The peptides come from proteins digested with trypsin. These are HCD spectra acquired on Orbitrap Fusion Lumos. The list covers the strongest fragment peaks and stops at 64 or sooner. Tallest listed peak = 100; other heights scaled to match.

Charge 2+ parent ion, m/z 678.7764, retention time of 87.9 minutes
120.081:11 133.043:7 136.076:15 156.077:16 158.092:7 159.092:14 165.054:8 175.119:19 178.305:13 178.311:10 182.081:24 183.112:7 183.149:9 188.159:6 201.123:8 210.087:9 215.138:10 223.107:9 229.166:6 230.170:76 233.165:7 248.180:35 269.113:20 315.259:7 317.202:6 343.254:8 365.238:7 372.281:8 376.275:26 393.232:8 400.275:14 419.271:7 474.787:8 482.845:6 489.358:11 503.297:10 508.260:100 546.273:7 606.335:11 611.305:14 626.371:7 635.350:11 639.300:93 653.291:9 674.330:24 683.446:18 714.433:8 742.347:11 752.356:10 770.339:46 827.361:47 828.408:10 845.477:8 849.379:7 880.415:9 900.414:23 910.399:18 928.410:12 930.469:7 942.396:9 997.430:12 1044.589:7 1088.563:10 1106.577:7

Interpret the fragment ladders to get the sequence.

The precursor's neutral mass is 1355.538 Da, given m/z 678.7764 and charge 2+.

b fragments, read from the N-terminus, starting with one proton (1.007):
b1 393.232: +392.225 = Y with the terminal +229.16
b2 508.260: +115.028 = D
b3 639.300: +131.040 = M
b4 770.339: +131.039 = M
b5 827.361: +57.022 = G
b6 928.410: +101.049 = T
Last b -> MH+ - H2O (whole peptide): 410.12 = a gap, left open

These steps get as far as (tmt)-YDMMGT<gap 410.12>, leaving the gaps open.

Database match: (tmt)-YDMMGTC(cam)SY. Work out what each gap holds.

- C(cam)SY: calculated 410.126, observed 410.12
Whole peptide: calculated 1355.540 Da, measured 1355.538.

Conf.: 0.99
Assigned peaks: 182.081 (y1), 269.113 (y2), 393.232 (b1), 508.260 (b2), 639.300 (b3), 770.339 (b4), 827.361 (b5), 928.410 (b6), 910.399 (b6-H2O), 365.238 (a1), 611.305 (a3), 742.347 (a4), 900.414 (a6), 133.043 (C(cam) immonium), 136.076 (Y immonium), 230.170 (intact tag)